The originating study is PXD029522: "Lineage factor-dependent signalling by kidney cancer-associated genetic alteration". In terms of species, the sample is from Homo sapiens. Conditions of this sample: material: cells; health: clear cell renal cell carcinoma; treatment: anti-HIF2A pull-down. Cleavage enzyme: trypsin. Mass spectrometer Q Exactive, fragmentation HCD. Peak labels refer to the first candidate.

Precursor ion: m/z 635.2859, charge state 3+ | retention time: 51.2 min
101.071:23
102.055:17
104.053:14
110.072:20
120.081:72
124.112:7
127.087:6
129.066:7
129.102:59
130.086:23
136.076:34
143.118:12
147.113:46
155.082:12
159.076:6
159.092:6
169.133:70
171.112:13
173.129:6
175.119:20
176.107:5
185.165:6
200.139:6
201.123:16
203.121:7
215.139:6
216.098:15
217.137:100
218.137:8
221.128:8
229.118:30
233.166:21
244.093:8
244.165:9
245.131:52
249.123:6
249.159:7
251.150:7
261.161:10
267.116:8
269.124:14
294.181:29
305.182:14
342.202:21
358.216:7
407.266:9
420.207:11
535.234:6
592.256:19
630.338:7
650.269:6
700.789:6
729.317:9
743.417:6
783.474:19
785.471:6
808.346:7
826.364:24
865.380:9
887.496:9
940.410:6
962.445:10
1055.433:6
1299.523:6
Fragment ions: y1 (147.11), y3 (305.18), y4 (420.21), y5 (535.23), y6 (592.26), y7 (729.32), y8 (826.36), y9 (940.41), y10 (1055.43), b2 (245.13), b3 (358.22), y1-H2O (129.10), y1-NH3 (130.09), y2-H2O (200.14), y2-NH3 (201.12), a2 (217.14), int SA (159.08), int TN (216.10), int FT-CO (221.13), int LF-CO (233.17), int NE (244.09), int FT (249.12), int LF (261.16), Imm-E (102.06), Imm-M (104.05), Imm-H (110.07), Imm-F (120.08), a2 iso1 (218.14)
Best candidate: IMLFTNEDNPHGN[Deamidated]DSAK
Certainty: 0.99
PTMs: deamidation on N13
Monoisotopic mass: 1902.8418 Da
Share of listed intensity explained: 57%
Cleavages seen: 11 of 16
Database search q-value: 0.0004
Protein match: X-ray repair cross-complementing protein 6 (XRCC6, P12956)
Location: 166-182
Taxon: Homo sapiens
Observed mass: 1902.836 Da
Order taken from the database: I1-M2, F4-E7, S15-A16